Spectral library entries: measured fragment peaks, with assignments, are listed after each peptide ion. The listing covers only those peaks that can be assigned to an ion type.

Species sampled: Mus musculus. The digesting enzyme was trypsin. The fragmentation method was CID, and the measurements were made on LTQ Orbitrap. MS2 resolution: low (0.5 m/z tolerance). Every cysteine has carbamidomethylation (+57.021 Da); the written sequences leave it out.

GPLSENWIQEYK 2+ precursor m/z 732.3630
(268.3 : 10) b3
(310.3 : 13) y2
(439.3 : 26) y3
(550.3 : 15) y4-NH3
(567.4 : 69) y4
(581.3 : 11) b6-NH3
(680.4 : 52) y5
(704.2 : 13) y11++
(723.8 : 57) p-H2O++
(866.7 : 43) y6
(879.5 : 13) b8-H2O
(897.6 : 18) b8
(980.6 : 76) y7
(981.7 : 11) y7 isotope
(1025.6 : 15) b9
(1026.8 : 10) b9 isotope
(1109.7 : 37) y8
(1110.6 : 18) y8 isotope
(1154.5 : 18) b10
(1196.6 : 100) y9
(1197.6 : 22) y9 isotope
(1300.7 : 14) b11-NH3
(1317.7 : 27) b11
How sure: 0.99

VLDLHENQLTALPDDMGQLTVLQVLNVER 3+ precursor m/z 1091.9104
(517.3 : 23) y4
(630.4 : 27) y5
(729.5 : 20) y6
(857.6 : 34) y7
(964.3 : 100) y17++
(970.6 : 41) y8
(971.8 : 17) y8 isotope
(996.3 : 12) b18++
(1020.5 : 22) y18++
(1052.7 : 31) b19++
(1069.9 : 34) y9
(1070.8 : 16) y9 isotope
(1143.9 : 26) b21-H2O++
(1152.7 : 26) b21++ or y10-H2O
(1170.8 : 34) y10
(1209.4 : 19) b22++
(1234.6 : 20) b11
(1323.0 : 38) b24++
(1347.9 : 64) b12
(1379.5 : 52) b25++
(1486.2 : 19) b27++
(1927.2 : 22) y17
How sure: 0.99

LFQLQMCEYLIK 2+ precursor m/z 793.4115
(260.3 : 14) y2
(389.3 : 35) b3
(502.5 : 31) b4
(536.3 : 25) y4
(630.4 : 35) b5
(663.6 : 100) y10++
(665.5 : 20) y5
(761.4 : 26) b6
(825.5 : 71) y6
(826.5 : 22) y6 isotope
(956.5 : 99) y7
(957.5 : 62) y7 isotope
(1050.6 : 20) b8
(1084.6 : 83) y8
(1085.6 : 51) y8 isotope
(1197.6 : 59) y9
(1198.7 : 40) y9 isotope
(1213.6 : 21) b9
(1214.6 : 15) b9 isotope
(1325.6 : 24) y10
(1326.7 : 45) b10
(1327.6 : 16) b10 isotope
(1439.7 : 28) b11
(1440.8 : 18) b11 isotope
How sure: 0.99